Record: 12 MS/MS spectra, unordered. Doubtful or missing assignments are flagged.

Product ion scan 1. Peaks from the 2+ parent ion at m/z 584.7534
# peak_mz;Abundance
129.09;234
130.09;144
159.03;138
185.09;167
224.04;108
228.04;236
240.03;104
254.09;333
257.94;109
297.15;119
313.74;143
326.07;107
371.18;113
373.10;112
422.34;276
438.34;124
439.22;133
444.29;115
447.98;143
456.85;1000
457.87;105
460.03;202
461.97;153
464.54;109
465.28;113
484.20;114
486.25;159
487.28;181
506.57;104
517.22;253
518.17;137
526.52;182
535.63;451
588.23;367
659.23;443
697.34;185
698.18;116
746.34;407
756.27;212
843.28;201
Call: SAS[Phospho]PSAAGGQQK (prob. 98%)
Precursor mass error: +0.1 ppm; Source protein: Zinc finger protein 800 (Znf800, Q0VEE6); Taxon: Mus musculus
Matched peaks: b2 (159.03); b3-H3PO4 (228.04); b3 (326.07); y9++ (422.34); y10-H3PO4++ (456.85); y5 (517.22); precursor-H3PO4++ (535.63); y6 (588.23); y7 (659.23); y8 (746.34); y9 (843.28)

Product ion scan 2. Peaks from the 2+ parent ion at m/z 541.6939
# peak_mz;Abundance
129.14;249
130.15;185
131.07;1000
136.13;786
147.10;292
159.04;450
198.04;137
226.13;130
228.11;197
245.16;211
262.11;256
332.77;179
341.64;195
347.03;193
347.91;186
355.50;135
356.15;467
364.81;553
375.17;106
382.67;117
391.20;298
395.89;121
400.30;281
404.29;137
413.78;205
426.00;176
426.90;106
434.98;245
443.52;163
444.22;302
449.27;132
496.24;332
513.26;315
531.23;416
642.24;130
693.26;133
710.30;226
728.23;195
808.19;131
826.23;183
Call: SAS[Phospho]QSS[Phospho]LDK (prob. 75%); alternatively SAS[Phospho]QS[Phospho]SLDK (prob. 25%)
Same sequence; the site is what is uncertain.
Source protein: C-Jun-amino-terminal kinase-interacting protein 4 (Spag9, Q58A65); Taxon: Mus musculus
Matched peaks, taking the likeliest candidate: y1-H2O (129.14); a2 (131.07); y1 (147.10); b2 (159.04); b3-H3PO4 (228.11); y2-NH3 (245.16); y2 (262.11); b4-H3PO4 (356.15); y3 (375.17); y7-H3PO4++ (413.78); y4-H3PO4 (444.22); y8-H3PO4++ (449.27); y5-H3PO4 (531.23); y7-H3PO4 (826.23)

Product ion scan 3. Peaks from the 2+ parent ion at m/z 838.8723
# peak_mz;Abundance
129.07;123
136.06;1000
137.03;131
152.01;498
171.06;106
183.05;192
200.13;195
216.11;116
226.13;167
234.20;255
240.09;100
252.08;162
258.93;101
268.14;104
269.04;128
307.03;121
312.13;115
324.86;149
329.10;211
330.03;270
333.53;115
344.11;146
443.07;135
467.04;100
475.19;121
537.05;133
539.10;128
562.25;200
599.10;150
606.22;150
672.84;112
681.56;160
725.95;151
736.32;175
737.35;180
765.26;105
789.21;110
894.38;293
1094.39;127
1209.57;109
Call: AQS[Phospho]TDSLGTSSSLQSK (prob. 90%); alternatively AQST[Phospho]DSLGTSSSLQSK (prob. 5%)
Same sequence; the site is what is uncertain.
Precursor mass error: -0.1 ppm; Source protein: Rab GTPase-binding effector protein 1 (Rabep1, O35551); Taxon: Mus musculus
Matched peaks, taking the likeliest candidate: y1-H2O (129.07); b2-NH3 (183.05); b2 (200.13); y2-H2O (216.11); y2 (234.20); b3-H3PO4 (269.04); y3-H2O (344.11); y4 (475.19); y5 (562.25); y7 (736.32); b7-H2O (765.26); y9 (894.38); y11 (1094.39); y12 (1209.57)

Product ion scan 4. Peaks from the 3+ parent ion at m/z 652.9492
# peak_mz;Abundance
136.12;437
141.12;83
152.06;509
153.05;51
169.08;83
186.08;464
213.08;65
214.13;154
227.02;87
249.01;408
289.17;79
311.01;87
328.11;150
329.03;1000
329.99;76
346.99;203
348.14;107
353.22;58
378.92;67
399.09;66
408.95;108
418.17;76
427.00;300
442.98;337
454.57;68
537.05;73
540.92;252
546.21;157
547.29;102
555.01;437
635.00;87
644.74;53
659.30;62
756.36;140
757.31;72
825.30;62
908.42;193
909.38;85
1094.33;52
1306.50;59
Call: unknown

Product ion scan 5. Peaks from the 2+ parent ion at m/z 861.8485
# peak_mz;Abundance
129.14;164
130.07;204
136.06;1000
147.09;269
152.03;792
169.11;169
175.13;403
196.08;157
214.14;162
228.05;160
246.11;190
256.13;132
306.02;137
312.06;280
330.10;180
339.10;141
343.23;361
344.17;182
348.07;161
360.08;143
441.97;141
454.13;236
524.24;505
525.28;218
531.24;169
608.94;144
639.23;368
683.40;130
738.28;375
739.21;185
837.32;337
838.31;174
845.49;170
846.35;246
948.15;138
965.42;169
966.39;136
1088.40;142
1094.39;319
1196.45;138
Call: S[Phospho]SGSETEQVVDFSDR (prob. 40%); alternatively SS[Phospho]GSETEQVVDFSDR (prob. 20%); alternatively SSGS[Phospho]ETEQVVDFSDR (prob. 20%); alternatively SSGSET[Phospho]EQVVDFSDR (prob. 15%)
Same sequence; the site is what is uncertain.
Source protein: Histone acetyltransferase KAT7 (Kat7, Q5SVQ0); Taxon: Mus musculus
Matched peaks, taking the likeliest candidate: y1 (175.13); b3-H3PO4 (214.14); b3 (312.06); y3-NH3 (360.08); y4 (524.24); y4 isotope (525.28); b6-H3PO4 (531.24); y5 (639.23); y6 (738.28); y6 isotope (739.21); y7 (837.32); y7 isotope (838.31); y8 (965.42); y9 (1094.39)

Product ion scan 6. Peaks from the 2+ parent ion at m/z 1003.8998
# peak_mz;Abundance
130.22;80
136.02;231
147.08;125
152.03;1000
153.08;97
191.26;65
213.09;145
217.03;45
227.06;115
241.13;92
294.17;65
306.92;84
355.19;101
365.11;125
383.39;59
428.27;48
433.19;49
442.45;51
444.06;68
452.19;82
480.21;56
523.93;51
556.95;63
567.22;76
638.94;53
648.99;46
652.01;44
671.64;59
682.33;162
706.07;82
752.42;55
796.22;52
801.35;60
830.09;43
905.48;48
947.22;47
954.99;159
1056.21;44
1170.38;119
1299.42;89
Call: RILS[Phospho]DDEDEDEEDAFK with an M+1 precursor (prob. 99%)
Source protein: DNA excision repair protein ERCC-6-like (Ercc6l, Q8BHK9); Taxon: Mus musculus
Matched peaks: y1-NH3 (130.22); y1 (147.08); y2 (294.17); a3 (355.19); y3 (365.11); b3 (383.39); b4-H3PO4 (452.19); y4 (480.21); b5-H3PO4 (567.22); b6-H3PO4 (682.33); a6 (752.42); b10-H3PO4 (1170.38); b11-H3PO4 (1299.42)

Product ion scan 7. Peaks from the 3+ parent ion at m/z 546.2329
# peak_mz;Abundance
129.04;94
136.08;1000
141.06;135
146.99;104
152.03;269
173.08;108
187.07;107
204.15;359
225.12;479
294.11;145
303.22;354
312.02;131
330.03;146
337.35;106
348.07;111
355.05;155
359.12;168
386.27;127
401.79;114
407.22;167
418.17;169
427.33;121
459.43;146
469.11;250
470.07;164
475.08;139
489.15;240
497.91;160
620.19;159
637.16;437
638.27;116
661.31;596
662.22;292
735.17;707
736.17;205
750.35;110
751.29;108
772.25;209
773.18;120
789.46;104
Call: SHS[Phospho]LDDLQGDADVGK (prob. 95%); alternatively S[Phospho]HSLDDLQGDADVGK (prob. 5%)
Same sequence; the site is what is uncertain.
Precursor mass error: -0.5 ppm; Source protein: SAM and SH3 domain-containing protein 1 (Sash1, P59808); Taxon: Mus musculus
Matched peaks, taking the likeliest candidate: y1-H2O (129.04); y1 (146.99); y2-NH3 (187.07); y2 (204.15); b2 (225.12); b3-H3PO4 (294.11); y3 (303.22); b4-H3PO4 (407.22); y4 (418.17); y5 or b8++ (489.15); b5 (620.19); b6-H3PO4 (637.16); b6-H3PO4 isotope (638.27); y7 (661.31); y7 isotope (662.22); b6 (735.17); b6 isotope (736.17); b7-H3PO4 (750.35); y8 (789.46)

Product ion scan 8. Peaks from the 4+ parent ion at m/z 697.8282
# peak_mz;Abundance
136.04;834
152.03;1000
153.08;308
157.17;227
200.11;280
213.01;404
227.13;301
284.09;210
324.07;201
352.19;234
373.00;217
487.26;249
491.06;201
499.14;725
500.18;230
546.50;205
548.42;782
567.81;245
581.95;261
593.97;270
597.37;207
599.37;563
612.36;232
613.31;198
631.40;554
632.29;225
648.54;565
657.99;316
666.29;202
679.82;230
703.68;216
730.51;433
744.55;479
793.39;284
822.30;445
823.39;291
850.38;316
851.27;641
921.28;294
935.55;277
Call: RLEQTPVRDPS[Phospho]PEPDAPLLGS[Phospho]PEK (prob. 85%); alternatively RLEQT[Phospho]PVRDPSPEPDAPLLGS[Phospho]PEK (prob. 15%)
Same sequence; the site is what is uncertain.
Precursor mass error: -1.6 ppm; Source protein: Protein CASC3 (Casc3, Q8K3W3); Taxon: Mus musculus
Matched peaks, taking the likeliest candidate: b2++ (136.04); b3++ (200.11); y3 (373.00); b8++ (491.06); y5-H3PO4 (499.14); y5-H3PO4 isotope (500.18); b9++ (548.42); y5 (597.37); y6-H3PO4 (612.36); b11-H3PO4++ (631.40); b12-H3PO4++ (679.82); b13-H3PO4++ (744.55); b13++ or b14-H3PO4++ (793.39); b15-H3PO4++ (850.38)

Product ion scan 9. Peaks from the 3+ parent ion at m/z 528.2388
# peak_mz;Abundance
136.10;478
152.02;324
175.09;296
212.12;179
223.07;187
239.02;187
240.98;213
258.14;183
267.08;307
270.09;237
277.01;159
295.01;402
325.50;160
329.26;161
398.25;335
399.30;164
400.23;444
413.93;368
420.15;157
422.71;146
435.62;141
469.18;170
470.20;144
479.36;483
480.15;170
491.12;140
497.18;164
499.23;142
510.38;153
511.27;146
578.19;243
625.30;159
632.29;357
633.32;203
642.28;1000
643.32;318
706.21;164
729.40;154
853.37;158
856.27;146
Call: RLQEDPNYS[Phospho]PQR (prob. 99%)
Precursor mass error: +0.6 ppm; Source protein: Large proline-rich protein BAG6 (Bag6, Q9Z1R2); Taxon: Mus musculus
Matched peaks: imm. Y (136.10); y2++ (152.02); y1 (175.09); b2 (270.09); b3 (398.25); y3 (400.23); y6++ (422.71); y4-H3PO4 (469.18); a4 (499.23); b5-NH3 (625.30); y5-H3PO4 (632.29); b5 (642.28); b5 isotope (643.32); b7 (853.37)

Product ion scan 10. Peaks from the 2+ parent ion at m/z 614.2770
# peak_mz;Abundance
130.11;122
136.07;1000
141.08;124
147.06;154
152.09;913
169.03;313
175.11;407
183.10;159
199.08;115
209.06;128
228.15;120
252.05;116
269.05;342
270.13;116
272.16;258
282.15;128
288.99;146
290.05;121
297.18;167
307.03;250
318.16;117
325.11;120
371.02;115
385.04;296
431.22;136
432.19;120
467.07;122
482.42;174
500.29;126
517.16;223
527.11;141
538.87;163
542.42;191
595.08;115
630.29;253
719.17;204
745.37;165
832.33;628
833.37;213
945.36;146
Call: NS[Phospho]LSDLNIDR with an M+1 precursor (prob. 99%)
Source protein: Rho GTPase-activating protein 35 (Arhgap35, Q91YM2); Taxon: Mus musculus
Matched peaks: y1 (175.11); y2-H2O (272.16); b2 (282.15); b3-H3PO4 (297.18); y4-NH3 (500.29); y4 (517.16); y5 (630.29); y6 (745.37); y7 (832.33); y7 isotope (833.37); y8 (945.36)

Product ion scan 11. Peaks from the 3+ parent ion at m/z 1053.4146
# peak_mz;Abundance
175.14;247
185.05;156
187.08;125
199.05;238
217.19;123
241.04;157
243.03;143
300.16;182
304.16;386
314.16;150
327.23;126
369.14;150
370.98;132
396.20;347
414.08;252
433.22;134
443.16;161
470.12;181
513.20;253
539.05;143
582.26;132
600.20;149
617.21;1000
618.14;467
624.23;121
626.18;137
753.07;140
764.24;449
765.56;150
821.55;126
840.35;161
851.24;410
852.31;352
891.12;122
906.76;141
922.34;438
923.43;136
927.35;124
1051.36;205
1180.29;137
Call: unidentified

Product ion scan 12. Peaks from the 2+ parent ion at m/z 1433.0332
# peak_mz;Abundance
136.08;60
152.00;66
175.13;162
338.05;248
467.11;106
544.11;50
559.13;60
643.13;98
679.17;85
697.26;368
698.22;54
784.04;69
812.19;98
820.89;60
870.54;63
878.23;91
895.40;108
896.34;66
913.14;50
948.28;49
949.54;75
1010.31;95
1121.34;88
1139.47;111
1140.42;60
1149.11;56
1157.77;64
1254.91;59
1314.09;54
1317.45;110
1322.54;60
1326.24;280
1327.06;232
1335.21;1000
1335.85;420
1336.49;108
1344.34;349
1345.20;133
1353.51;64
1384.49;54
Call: GLMAGGRPEGQY[Phospho]S[Phospho]EDEDTDTEEYR (prob. 50%); alternatively GLMAGGRPEGQYS[Phospho]EDEDT[Phospho]DTEEYR (prob. 30%); alternatively GLMAGGRPEGQY[Phospho]SEDEDT[Phospho]DTEEYR (prob. 10%)
Same sequence; the site is what is uncertain.
Source protein: Chaperone Ric-8A (Ric8a, Q3TIR3); Taxon: Mus musculus
Matched peaks, taking the likeliest candidate: imm. Y (136.08); y1 (175.13); y2 (338.05); y3 (467.11); b7 (643.13); y5-H2O (679.17); y5 (697.26); y5 isotope (698.22); y6 (812.19); y8-H2O (1010.31); y11-NH3 (1384.49)

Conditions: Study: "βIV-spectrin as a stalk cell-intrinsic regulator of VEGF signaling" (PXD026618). Source species: Mus musculus. Mass spectrometer: Orbitrap Fusion Lumos. Fragment m/z values are accurate only to about 0.5.